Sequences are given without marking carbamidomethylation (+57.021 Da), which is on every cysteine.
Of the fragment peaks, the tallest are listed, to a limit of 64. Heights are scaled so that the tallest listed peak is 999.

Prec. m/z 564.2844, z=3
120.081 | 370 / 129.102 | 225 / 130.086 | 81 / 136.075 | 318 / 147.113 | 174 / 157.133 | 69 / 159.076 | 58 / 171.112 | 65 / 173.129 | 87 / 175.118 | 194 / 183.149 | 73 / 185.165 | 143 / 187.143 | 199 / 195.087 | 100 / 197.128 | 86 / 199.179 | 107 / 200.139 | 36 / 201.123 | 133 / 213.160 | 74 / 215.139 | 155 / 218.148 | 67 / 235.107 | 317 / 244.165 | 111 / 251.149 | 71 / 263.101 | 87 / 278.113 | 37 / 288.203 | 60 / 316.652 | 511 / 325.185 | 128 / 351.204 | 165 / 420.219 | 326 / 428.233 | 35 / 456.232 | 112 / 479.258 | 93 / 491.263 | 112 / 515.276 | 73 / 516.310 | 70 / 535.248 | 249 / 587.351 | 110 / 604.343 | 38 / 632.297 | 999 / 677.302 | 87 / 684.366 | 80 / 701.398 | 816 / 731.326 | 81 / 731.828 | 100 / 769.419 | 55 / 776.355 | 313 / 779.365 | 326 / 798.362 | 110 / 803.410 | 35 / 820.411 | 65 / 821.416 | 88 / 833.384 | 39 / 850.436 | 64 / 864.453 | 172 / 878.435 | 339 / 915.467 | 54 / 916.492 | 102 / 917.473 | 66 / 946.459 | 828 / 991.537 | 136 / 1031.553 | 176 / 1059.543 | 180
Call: FDREIDIGIPDSTGR (prob. 0.99)
PTMs: none
Molecular formula: C72H115N21O26
Mass error: -0.5 ppm
Bond coverage: 7 of 14
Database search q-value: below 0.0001
Protein match: vesicle-fusing ATPase (A0A7M7G6V3)
Location: 361-375
Organism: Nasonia vitripennis
Precursor neutral mass: 1689.831 Da
Labelled peaks:
632.30: y6
946.46: b8
316.65: y6^2+
120.08: imm. F
420.22: y4
235.11: a2
776.36: b6
535.25: y5
175.12: y1
1059.54: b9
1031.55: a9
263.10: b2
171.11: int. IG
159.08: int. TG

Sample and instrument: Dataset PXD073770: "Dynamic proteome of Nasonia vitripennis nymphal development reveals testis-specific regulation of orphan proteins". Sample: Nasonia vitripennis. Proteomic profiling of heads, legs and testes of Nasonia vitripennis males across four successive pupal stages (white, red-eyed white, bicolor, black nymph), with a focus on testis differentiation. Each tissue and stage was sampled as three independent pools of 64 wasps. Proteolytic enzyme: trypsin. The experiment used Q Exactive HF as its mass spectrometer.